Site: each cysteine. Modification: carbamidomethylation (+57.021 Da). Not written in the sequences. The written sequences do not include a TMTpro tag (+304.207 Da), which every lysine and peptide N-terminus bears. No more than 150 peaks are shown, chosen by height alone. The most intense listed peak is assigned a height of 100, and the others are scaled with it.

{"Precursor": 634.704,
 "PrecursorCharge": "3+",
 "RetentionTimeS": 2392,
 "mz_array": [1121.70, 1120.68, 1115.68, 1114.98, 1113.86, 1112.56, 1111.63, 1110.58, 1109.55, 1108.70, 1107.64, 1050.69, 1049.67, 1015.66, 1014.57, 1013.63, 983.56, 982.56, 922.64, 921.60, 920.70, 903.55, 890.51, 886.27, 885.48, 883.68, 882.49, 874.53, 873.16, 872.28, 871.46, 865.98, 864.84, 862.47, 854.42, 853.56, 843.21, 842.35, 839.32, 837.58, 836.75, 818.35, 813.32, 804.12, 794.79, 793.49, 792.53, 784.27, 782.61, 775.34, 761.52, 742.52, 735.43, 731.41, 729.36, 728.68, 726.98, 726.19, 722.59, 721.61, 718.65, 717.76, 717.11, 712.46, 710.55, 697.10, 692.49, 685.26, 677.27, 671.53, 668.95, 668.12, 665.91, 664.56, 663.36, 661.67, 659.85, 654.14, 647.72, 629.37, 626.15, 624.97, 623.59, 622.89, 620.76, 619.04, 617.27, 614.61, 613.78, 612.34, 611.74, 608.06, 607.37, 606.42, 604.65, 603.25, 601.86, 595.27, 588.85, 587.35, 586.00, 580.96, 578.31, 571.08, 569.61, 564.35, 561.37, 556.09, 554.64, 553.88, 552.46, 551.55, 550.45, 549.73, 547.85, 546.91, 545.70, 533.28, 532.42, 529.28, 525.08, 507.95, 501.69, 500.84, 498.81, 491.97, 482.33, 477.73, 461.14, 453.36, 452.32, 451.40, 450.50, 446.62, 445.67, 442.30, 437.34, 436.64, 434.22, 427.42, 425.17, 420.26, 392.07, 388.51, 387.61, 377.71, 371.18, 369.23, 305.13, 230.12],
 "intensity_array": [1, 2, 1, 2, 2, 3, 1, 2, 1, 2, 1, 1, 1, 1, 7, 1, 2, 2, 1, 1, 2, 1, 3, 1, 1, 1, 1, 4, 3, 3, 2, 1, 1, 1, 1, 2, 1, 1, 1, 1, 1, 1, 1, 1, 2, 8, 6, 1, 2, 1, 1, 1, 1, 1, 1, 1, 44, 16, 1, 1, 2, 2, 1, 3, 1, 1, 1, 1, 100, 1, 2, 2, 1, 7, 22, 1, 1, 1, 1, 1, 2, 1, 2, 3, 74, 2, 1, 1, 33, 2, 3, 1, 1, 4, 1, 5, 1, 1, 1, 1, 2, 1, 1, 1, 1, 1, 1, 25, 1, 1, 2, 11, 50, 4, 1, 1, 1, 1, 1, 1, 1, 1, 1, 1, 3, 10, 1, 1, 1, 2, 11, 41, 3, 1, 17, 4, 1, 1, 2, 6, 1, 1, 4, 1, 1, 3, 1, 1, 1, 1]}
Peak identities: y1 +K at 451.40; y2 +V at 550.45; y3 +I at 663.36; y4 +E at 792.53; y5 +Q at 920.70; b1 +H at 442.30; b5 at 782.61; b6(2+) +A at 427.42; b7(2+) +E at 491.97; b8(2+) +Q at 556.09; b9(2+) +E at 620.76; b10(2+) +I at 677.27; b11(2+) +V at 726.19; y1 iso1 at 452.32; y2 iso1 at 551.55; y3 iso1 at 664.56; y5 iso1 at 921.60
Peptide matches:
1. HSGPVAEQEIVK: 99%
Elemental formula: C72[13C]14H142N18[15N]4O25
Bond coverage: 8 of 11
Source protein: Indolethylamine N-methyltransferase (Inmt, P40936)
Position in protein: 29-40
Organism: Mus musculus
Order not shown by the fragments: S2-V5

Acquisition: Sample from Mus musculus. Sample details: material: liver; mixed channels: liver from 8 mouse strains (129S1/SvImJ, A/J, C57BL/6J, CAST/EiJ, NOD/ShiLtJ, NZO/HlLtJ, PWK/PhJ, WSB/EiJ). Digestion protease: trypsin. Peptides were fragmented with CID and the spectra were recorded on Orbitrap Eclipse. Expect fragment mass errors of up to 0.5 m/z.